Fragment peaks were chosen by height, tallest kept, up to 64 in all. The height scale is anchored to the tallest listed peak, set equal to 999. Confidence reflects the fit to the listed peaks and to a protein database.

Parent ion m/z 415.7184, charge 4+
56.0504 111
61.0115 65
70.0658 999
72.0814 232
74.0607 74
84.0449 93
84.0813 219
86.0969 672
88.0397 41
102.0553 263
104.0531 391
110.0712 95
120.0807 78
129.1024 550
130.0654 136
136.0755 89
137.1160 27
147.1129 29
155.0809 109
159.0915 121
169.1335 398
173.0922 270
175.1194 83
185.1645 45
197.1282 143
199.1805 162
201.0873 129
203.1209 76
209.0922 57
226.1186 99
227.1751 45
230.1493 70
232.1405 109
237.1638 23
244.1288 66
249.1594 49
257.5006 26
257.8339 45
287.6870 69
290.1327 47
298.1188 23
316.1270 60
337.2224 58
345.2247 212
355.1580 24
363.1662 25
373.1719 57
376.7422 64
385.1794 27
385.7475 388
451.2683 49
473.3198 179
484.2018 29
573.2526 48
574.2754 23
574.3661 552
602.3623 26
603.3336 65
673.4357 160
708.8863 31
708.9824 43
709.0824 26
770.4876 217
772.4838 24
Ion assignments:
175.1194  y1+ +R
232.1405  y2+ +G
345.2247  y3+ +L
473.3198  y4+ +K
237.1638  y4++
574.3661  y5+ +T
287.6870  y5++
673.4357  y6+ +V
337.2224  y6++
770.4876  y7+ +P
385.7475  y7++
257.5006  y7+++
451.2683  y8++ +M
201.0873  b2+ +AE
573.2526  b5+ +DKE
376.7422  y7-H2O++
173.0922  a2+
169.1335  PV-CO internal
197.1282  PV internal
230.1493  TK internal
244.1288  DK internal
298.1188  EW-H2O internal
316.1270  EW internal
373.1719  EDK internal
70.0658  immonium P
72.0814  immonium V
74.0607  immonium T
84.0449  immonium E-H2O
84.0813  immonium K-NH3
86.0969  immonium L/I
88.0397  immonium D
102.0553  immonium E
104.0531  immonium M
159.0915  immonium W
Candidate sequences:
- AEDKEWMPVTKLGR | high, 99%
Monoisotopic mass: 1658.8450 Da
Mass error: -0.3 ppm
Bond coverage: 10 of 13
Protein match: Small ribosomal subunit protein uS5 (RPS2, P15880)
Residues: 55-68
Taxon: Homo sapiens
Precursor neutral mass: 1658.844 Da
Order not fixed by the main ion series: A1-E2, D3-E5

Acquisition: Sample organism: Homo sapiens. Experimental condition: strain: U2OS; material: cells; method: SILAC labelling, Q Exactive. The protein sample was treated with trypsin for digestion. Fragmentation method: HCD.